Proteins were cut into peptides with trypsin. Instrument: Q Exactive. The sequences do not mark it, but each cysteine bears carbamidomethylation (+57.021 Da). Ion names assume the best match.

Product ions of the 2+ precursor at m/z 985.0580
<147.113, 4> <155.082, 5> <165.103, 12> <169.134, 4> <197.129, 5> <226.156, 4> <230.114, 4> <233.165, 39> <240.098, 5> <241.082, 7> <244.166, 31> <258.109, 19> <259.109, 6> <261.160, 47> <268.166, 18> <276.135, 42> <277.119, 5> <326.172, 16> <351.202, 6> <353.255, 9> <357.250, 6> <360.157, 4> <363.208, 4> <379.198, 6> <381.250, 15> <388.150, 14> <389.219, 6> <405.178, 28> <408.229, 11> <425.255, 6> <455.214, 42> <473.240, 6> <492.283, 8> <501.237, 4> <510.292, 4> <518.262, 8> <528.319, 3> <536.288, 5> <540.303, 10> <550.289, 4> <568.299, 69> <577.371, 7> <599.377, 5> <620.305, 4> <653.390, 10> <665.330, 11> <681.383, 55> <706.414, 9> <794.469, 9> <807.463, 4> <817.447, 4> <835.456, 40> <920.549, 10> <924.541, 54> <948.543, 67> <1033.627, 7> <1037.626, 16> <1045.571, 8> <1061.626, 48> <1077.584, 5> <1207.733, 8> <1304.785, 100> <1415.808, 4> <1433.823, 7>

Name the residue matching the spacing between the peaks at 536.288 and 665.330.
For a gap of 129.042, the match is glutamate (E), with residue mass 129.043.

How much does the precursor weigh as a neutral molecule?
The neutral mass is 1968.101 Da, from (m/z − 1.00728) × 2.

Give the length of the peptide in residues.
Number of residues: 17.

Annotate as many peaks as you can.
147.113	y1
244.166	y2
357.250	y3
599.377	y5
924.541	y8
1037.626	y9
1207.733	y11
1304.785	y12
1433.823	y13
261.160	b2
408.229	b3
536.288	b4
665.330	b5
1045.571	b9
226.156	y2-H2O
1415.808	y13-H2O
233.165	a2
268.166	PGL internal
326.172	PVE internal
381.250	PGLL internal
389.219	LFQ internal
405.178	FQE internal
455.214	PVEE internal
518.262	LFQE internal
568.299	PVEEI internal
577.371	PGLLPV internal
681.383	PVEEII internal

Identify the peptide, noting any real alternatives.
- FLFQEPGLLPVEEIIPK (99%)